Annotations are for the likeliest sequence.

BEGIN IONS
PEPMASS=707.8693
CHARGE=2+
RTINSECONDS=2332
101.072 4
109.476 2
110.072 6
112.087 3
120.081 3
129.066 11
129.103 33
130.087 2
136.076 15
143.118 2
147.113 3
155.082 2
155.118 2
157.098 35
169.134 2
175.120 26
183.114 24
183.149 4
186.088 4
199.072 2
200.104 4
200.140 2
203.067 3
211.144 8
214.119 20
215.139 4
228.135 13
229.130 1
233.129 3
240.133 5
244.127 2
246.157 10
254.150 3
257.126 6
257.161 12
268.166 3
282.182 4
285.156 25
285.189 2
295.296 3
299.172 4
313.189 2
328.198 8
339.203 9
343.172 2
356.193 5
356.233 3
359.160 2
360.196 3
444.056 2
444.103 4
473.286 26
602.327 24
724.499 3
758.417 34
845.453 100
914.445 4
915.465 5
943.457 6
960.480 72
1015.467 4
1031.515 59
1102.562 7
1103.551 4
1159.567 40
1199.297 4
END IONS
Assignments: y1 (175.120), y2 (246.157), y3 (360.196), y4 (473.286), y5 (602.327), y7 (758.417), y8 (845.453), y9 (960.480), y10 (1031.515), y11 (1102.562), y12 (1159.567), b2 (157.098), b4 (313.189), y2-NH3 (229.130), y3-NH3 (343.172), y9-NH3 (943.457), a2 (129.103), internal-GA-CO (101.072), internal-GA (129.066), internal-NA (186.088), internal-GAA (200.104), internal-LN-CO (200.140), internal-N[Deamidated]S (203.067), internal-GVG (214.119), internal-LN (228.135), internal-GVGA (285.156), internal-LNA (299.172), internal-N[Deamidated]SGV (359.160), imm. R-NH3 (112.087)
Peptide candidates:
  VGVGAAN[Deamidated]SGVELNAR	99%
Modified residues: deamidation on N7; Elemental formula: C58H99N19O22; Theoretical neutral mass: 1413.7212 Da; Precursor mass error: +2.0 ppm; Explained intensity: 76%; Bonds covered: 12 of 14; Source protein: TAXI family TRAP transporter solute receptor (HMPREF9195_02351, A0AA87TDX4); Residues the ladder does not order: V1-G2, G9-V10

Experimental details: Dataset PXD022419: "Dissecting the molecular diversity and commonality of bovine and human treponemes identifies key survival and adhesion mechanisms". Experimental condition: material: cell pellet. For digestion, trypsin was used. The experiment used Q Exactive as its mass spectrometer.